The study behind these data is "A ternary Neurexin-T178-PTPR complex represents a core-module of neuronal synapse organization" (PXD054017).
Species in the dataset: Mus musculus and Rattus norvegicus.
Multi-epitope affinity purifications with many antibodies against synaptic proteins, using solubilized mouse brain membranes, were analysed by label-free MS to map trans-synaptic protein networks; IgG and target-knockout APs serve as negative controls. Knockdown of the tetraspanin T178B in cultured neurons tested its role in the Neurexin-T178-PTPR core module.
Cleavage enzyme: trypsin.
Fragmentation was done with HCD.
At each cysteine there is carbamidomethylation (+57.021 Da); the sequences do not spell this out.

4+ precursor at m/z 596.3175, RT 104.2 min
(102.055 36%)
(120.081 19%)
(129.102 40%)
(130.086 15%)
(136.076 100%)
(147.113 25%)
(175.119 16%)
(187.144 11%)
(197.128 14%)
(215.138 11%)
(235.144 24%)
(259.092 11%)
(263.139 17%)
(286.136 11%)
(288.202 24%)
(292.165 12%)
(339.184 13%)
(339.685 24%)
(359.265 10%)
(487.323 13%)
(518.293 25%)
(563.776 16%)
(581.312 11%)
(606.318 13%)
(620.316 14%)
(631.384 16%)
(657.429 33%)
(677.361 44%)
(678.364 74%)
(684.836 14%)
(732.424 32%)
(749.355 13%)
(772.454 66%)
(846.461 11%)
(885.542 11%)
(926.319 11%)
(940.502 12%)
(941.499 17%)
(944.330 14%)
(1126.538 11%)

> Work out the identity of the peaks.
136.08 (Imm-Y) | 772.45 (y7) | 129.10 (y1-H2O) | 102.06 (Imm-E) | 657.43 (y6) | 147.11 (y1) | 563.78 (b9^2) | 130.09 (y1-NH3) | 620.32 (b10^2) | 684.84 (b11^2) | 749.36 (b12^2) | 487.32 (y4) | 292.17 (b2) | 1126.54 (b9) | 286.14 (int DVA) | 885.54 (y8) | 359.27 (y3)

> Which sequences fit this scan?
YKEYEKDVAIEEIDGLQLVK
Conf.: firm, 99%

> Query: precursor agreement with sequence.
That is an error of +1.8 ppm, since the calculated m/z is 596.3164.